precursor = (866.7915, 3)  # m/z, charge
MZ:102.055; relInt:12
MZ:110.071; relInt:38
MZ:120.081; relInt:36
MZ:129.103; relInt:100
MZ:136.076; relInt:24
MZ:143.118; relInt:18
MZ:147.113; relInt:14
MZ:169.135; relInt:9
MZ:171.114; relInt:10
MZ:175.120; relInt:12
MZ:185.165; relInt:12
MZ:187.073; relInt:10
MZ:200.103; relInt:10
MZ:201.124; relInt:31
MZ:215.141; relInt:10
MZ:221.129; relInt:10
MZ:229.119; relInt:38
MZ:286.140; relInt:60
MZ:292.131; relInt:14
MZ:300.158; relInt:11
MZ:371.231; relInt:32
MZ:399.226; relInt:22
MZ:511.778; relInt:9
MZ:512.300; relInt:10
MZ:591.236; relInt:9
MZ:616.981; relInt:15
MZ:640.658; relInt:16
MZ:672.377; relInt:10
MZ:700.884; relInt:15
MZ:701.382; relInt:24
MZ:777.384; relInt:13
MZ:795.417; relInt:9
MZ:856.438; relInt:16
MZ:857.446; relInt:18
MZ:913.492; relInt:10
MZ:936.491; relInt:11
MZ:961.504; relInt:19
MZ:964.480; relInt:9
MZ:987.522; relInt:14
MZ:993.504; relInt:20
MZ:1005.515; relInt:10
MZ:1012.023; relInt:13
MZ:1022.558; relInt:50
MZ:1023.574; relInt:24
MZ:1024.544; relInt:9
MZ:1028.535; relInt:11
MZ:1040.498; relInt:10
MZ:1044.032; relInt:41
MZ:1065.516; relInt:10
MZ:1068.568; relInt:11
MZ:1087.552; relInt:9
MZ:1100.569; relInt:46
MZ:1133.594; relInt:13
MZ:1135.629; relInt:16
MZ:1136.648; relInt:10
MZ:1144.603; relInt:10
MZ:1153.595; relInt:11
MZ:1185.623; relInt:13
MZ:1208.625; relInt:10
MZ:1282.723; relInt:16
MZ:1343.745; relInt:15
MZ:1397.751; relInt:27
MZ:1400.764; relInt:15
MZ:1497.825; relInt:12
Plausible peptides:
#1 VEGILTNM[+15.9949]DIVDFLGGGSKYNLVK [good]
PTMs: oxidation on M8 | Calculated mass: 2597.3411 Da | Intensity explained: 63% | Taxon: Methanococcus maripaludis | Observed mass: 2597.353 Da | Order taken from the database: V1-E2, M8-V11, G15-V23
Labelled peaks:
| m/z | ion |
|---|---|
| 129.103 | y1-H2O |
| 286.140 | b3 |
| 1022.558 | y10 |
| 1100.569 | y20++ |
| 1044.032 | y19++ |
| 229.119 | b2 |
| 120.081 | immonium F |
| 371.231 | a4 |
| 201.124 | a2 |
| 1397.751 | y13 |
| 136.076 | immonium Y |
| 399.226 | b4 |
| 993.504 | y18++ |
| 961.504 | y18-CH4SO++ |
| 857.446 | b8-H2O 13C |
| 143.118 | internal-GI-CO |
| 856.438 | b8-H2O |
| 1135.629 | y11 |
| 1282.723 | y12 |
| 147.113 | y1 |
| 1185.623 | y22++ |
| 102.055 | immonium E |
| 1068.568 | y20-CH4SO++ |
| 936.491 | y17++ |
| 300.158 | internal-EGI |
| 171.114 | internal-GI |
| 187.073 | internal-EG |
| 512.300 | b5 |
| 215.141 | internal-LT |
| 511.778 | y10++ |

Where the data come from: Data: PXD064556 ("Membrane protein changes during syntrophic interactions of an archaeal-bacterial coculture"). The study covers Nitratidesulfovibrio vulgaris str. Hildenborough and Methanococcus maripaludis S2. Conditions of this sample: treatment: monoculture; material: whole cells; medium: CCMA medium, anaerobic, 37 °C; time: stationary phase. The proteins had been digested by trypsin. Instrument = Orbitrap Exploris 480; fragmentation = HCD.